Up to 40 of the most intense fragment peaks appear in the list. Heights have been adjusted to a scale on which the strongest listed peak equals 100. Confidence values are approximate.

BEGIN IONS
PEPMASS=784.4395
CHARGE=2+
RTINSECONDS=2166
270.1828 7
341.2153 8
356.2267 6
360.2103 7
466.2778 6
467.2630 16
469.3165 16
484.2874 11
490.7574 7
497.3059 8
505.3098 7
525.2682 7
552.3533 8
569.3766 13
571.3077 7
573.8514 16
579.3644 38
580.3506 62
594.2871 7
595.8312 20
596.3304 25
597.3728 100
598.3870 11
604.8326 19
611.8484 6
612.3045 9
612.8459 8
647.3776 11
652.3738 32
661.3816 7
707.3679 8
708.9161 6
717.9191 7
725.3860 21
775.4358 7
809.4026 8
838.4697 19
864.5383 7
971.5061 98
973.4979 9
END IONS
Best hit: QKQVIPGLEQSLLD, probability 90%
Mods: none
Chemical formula: C69H118N18O23
Calculated mass: 1566.8617 Da
Precursor mass error: +1.7 ppm
Bonds covered: 6 of 13
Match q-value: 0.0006
Measured neutral mass: 1566.864 Da
Annotation: b5 (597.3728); y9 (971.5061); b5-NH3 (580.3506); b5-H2O (579.3644); b12-H2O(2+) (652.3738); b11-NH3(2+) (596.3304); b11-H2O(2+) (595.8312); b11(2+) (604.8326); int. KQVI (469.3165); b4-NH3 (467.2630); a5 (569.3766); b4 (484.2874); int. PGLEQ (525.2682); b13(2+) (717.9191); b8 (864.5383); y3 (360.2103); b12(2+) (661.3816); precursor-H2O(2+) (775.4358); b13-H2O(2+) (708.9161); b4-H2O (466.2778); int. KQV (356.2267)

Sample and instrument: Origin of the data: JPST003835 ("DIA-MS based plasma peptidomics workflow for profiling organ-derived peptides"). The sample was sourced from Mus musculus. Recorded for this sample: material: pancreas; extract: endogenous peptide extract. Undigested sample; no protease applied. MS used: timsTOF HT.